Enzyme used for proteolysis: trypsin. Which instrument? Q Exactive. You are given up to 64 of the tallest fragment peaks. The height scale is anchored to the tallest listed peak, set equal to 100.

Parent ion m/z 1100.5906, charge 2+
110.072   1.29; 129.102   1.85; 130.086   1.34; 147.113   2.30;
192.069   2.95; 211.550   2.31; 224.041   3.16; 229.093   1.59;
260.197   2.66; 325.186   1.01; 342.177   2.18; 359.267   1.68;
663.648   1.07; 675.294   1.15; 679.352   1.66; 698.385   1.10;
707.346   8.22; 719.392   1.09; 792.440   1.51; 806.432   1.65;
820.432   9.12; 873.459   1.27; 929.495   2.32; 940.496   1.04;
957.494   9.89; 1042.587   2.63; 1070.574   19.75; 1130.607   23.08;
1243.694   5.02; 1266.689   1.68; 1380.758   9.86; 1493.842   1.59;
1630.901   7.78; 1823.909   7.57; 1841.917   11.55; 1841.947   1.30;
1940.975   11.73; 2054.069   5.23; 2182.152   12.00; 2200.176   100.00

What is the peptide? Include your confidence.
GGNLLDHIHLPVQSGSSEVLK
Confidence: firm, 99%

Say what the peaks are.
110.072,immonium H
129.102,y1-18
130.086,y1-17
147.113,y1
229.093,b3
260.197,y2
325.186,int. PVQ
342.177,b4
359.267,y3
679.352,a7
707.346,b7
719.392,y7
792.440,a8
806.432,y8
820.432,b8
873.459,y16^2+
929.495,a9
957.494,b9
1042.587,a10
1070.574,b10
1130.607,y11
1243.694,y12
1266.689,b12
1380.758,y13
1493.842,y14
1630.901,y15
1823.909,b18-18
1841.917,b18
1841.947,y17-17
1940.975,b19
2054.069,b20
2200.176,precursor

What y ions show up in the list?
y1, y2, y3, y7, y8, y11, y12, y13, y14, y15 and y16.

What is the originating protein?
tRNA-2-methylthio-N(6)-dimethylallyladenosine synthase (miaB, O31778), residues 317 to 337.